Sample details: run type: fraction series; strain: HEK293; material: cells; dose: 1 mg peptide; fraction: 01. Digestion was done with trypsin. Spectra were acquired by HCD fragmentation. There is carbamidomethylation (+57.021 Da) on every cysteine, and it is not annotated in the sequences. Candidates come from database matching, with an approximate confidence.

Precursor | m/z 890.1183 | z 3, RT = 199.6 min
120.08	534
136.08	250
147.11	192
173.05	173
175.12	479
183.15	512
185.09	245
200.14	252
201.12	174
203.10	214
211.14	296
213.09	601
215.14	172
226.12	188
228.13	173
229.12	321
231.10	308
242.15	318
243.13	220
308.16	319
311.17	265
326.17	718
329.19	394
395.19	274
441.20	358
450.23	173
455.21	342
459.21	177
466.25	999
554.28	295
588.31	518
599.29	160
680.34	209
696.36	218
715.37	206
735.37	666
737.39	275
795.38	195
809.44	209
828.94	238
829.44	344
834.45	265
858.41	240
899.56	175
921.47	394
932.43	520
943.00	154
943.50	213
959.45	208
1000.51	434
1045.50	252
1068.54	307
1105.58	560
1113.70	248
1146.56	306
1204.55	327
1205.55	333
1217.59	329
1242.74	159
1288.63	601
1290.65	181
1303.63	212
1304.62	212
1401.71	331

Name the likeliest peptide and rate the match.
ETLDPIDEVAALIAATIHDVDHPGR
Confidence in the match: 99%
Not ruled out: nothing close

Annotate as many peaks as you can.
175.12 [y1]; 183.15 [PI-CO internal]; 201.12 [LD-CO internal]; 203.10 [a2]; 211.14 [PI internal]; 213.09 [b2-H2O]; 215.14 [TL internal]; 229.12 [LD internal]; 231.10 [b2]; 242.15 [VAA internal]; 326.17 [b3-H2O]; 329.19 [y3]; 441.20 [b4-H2O]; 455.21 [PIDE internal]; 459.21 [b4]; 466.25 [y4]; 554.28 [PIDEV internal]; 680.34 [y6]; 828.94 [y16++]; 829.44 [y16++ iso1]; 932.43 [y8]; 943.00 [y18++]; 943.50 [y18++ iso1]; 1000.51 [y19++]; 1105.58 [y21++]; 1146.56 [y10]; 1217.59 [y11]; 1288.63 [y12]; 1401.71 [y13]

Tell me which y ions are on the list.
y1, y3, y4, y6, y8, y10, y11, y12, y13, y16, y18, y19 and y21.

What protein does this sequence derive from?
High affinity cAMP-specific and IBMX-insensitive 3',5'-cyclic phosphodiesterase 8A (PDE8A, O60658), residues 579 to 603.

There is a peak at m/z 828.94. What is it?
m/z 828.94 is identified as y16++, representing the last 16 residues (AALIAATIHDVDHPGR), charge 2+.